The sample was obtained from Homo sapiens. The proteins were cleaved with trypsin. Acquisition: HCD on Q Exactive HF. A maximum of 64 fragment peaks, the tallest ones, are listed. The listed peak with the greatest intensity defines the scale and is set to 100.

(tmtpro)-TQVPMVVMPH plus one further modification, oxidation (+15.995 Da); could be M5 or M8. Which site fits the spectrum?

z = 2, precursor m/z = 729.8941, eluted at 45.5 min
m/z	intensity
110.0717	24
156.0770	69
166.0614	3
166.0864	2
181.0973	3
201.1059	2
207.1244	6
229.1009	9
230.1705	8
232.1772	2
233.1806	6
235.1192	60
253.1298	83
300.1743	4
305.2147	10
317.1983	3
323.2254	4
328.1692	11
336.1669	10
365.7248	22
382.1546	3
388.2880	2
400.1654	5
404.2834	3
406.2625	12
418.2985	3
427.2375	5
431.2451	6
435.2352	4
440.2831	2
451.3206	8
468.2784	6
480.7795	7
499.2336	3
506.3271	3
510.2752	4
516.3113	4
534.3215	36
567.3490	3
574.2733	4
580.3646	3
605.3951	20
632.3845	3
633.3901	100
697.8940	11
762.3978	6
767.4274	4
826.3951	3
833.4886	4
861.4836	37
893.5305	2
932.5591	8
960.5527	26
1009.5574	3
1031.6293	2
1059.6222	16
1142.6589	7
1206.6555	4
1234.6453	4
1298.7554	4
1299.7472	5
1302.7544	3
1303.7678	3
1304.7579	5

The site turns out to be M8: (tmtpro)-TQVPMVVM(ox)PH. M8 fits b5 at 861.4836, b6 at 960.5527 and b7 at 1059.6222; the alternative, M5, fails to.

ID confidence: 99%
Explained peaks:
m/z 633.39: b3
m/z 253.13: y2
m/z 156.08: y1
m/z 235.12: y2-H2O
m/z 861.48: b5
m/z 534.32: b2
m/z 960.55: b6
m/z 110.07: imm(H)
m/z 605.40: a3
m/z 1059.62: b7
m/z 406.26: b1
m/z 328.17: int VPM
m/z 697.89: precursor-CH4SO^2+
m/z 336.17: y3-CH4SO
m/z 305.21: intact tag
m/z 229.10: int PM
m/z 932.56: a6
m/z 1142.66: b8-CH4SO
m/z 762.40: y7-CH4SO
m/z 427.24: int VPMV
m/z 400.17: y3
m/z 833.49: a5
m/z 1206.66: b8
m/z 516.31: b2-H2O
m/z 435.24: y4-CH4SO
m/z 574.27: int PMVVM(ox)
m/z 826.40: y7
m/z 382.15: y3-H2O
m/z 506.33: a2
m/z 499.23: y4
m/z 1031.63: a7
m/z 201.11: int PM-CO